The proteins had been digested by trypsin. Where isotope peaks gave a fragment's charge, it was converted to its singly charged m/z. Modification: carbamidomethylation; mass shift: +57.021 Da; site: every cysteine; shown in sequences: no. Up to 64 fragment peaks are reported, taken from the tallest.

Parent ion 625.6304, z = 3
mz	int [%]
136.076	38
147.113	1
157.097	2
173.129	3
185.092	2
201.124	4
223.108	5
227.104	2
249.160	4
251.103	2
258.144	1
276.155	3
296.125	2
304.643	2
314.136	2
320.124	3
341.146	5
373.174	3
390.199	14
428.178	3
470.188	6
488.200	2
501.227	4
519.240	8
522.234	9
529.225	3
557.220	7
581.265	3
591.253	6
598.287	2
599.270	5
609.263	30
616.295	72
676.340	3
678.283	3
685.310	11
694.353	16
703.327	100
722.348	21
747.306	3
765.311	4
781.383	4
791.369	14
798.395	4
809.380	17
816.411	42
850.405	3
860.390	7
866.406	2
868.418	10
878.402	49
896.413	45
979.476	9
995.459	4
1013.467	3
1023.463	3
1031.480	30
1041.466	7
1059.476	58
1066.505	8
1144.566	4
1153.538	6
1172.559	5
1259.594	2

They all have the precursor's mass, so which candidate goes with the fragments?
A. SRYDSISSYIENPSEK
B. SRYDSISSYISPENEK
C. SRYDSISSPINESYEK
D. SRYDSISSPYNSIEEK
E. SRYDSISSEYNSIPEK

Result: B, SRYDSISSYISPENEK. Matched fragment ions of the b and y series: 14 for A, 18 for B, 10 for C, 10 for D and 10 for E.

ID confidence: very strong, 99%
Peak identities: Y immonium 136.08, y1 147.11, internal SP-CO 157.10, internal SI-CO 173.13, internal SP 185.09, internal SI 201.12, internal SY-CO 223.11, internal PE 227.10, internal SY 251.10, y2-H2O 258.14, y2 276.16, internal SPE-H2O 296.13, internal SPE 314.14, internal PEN 341.15, y3-NH3 373.17, y3 390.20, internal SPEN 428.18, internal PENE 470.19, y4-H2O 501.23, y4 519.24, b4 522.23, a5 581.27, b5-H2O 591.25, y5-H2O 598.29, y5-NH3 599.27, b5 609.26, y5 616.30, y6-H2O 685.31, a6 694.35, y6 703.33, b6 722.35, a7 781.38, b7-H2O 791.37, y7-H2O 798.40, b7 809.38, y7 816.41, a8 868.42, b8-H2O 878.40, b8 896.41, y8 979.48, a9 1031.48, b9-H2O 1041.47, b9 1059.48, y9 1066.51, a10 1144.57, y10 1153.54, b10 1172.56, b11 1259.59